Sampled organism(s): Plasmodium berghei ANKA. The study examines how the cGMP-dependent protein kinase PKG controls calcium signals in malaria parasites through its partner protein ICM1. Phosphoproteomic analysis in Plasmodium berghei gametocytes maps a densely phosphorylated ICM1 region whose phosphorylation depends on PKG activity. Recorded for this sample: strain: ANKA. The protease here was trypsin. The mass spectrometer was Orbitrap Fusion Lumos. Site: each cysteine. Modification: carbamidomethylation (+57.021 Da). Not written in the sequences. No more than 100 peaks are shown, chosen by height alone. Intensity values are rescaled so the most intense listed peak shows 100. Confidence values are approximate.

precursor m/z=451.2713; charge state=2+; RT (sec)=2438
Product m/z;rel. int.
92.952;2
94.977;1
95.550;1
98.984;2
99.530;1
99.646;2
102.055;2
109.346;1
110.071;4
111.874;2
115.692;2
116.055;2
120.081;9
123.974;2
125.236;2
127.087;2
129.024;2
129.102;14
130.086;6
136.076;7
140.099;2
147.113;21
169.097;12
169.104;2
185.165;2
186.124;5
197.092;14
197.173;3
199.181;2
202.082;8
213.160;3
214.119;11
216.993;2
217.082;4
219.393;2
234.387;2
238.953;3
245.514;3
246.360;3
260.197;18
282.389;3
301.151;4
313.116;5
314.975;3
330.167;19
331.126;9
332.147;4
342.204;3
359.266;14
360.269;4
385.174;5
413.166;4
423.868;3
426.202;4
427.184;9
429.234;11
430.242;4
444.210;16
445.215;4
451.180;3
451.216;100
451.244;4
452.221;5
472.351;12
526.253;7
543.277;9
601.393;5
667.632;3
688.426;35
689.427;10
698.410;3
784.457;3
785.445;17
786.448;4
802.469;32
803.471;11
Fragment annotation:
| m/z | ion |
|---|---|
| 102.06 | imm(E) |
| 129.10 | y1-H2O |
| 130.09 | y1-NH3 |
| 147.11 | y1 |
| 185.17 | int IV-CO |
| 186.12 | a2 |
| 197.09 | b2-NH3 |
| 202.08 | int NS |
| 213.16 | int IV |
| 214.12 | b2 |
| 217.08 | int SE |
| 260.20 | y2 |
| 301.15 | b3 |
| 313.12 | int NSE-H2O |
| 330.17 | int SEI |
| 331.13 | int NSE |
| 342.20 | int EIV |
| 359.27 | y3 |
| 360.27 | y3 isotope |
| 413.17 | b4-NH3 |
| 429.23 | int SEIV |
| 430.24 | int SEIV isotope |
| 444.21 | int NSEI |
| 445.22 | int NSEI isotope |
| 472.35 | y4 |
| 526.25 | b5-NH3 |
| 543.28 | b5 |
| 601.39 | y5 |
| 688.43 | y6 |
| 689.43 | y6 isotope |
| 784.46 | y7-H2O |
| 785.45 | y7-NH3 |
| 786.45 | y7-NH3 isotope |
| 802.47 | y7 |
| 803.47 | y7 isotope |
What it could be:
- VNSEIVIK (confidence 0.99)
Elemental formula: C40H72N10O13 | Calculated mass: 900.5280 Da | Share of listed intensity explained: 60% | Bond coverage: 7 of 7 | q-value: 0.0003 | Order taken from the database: none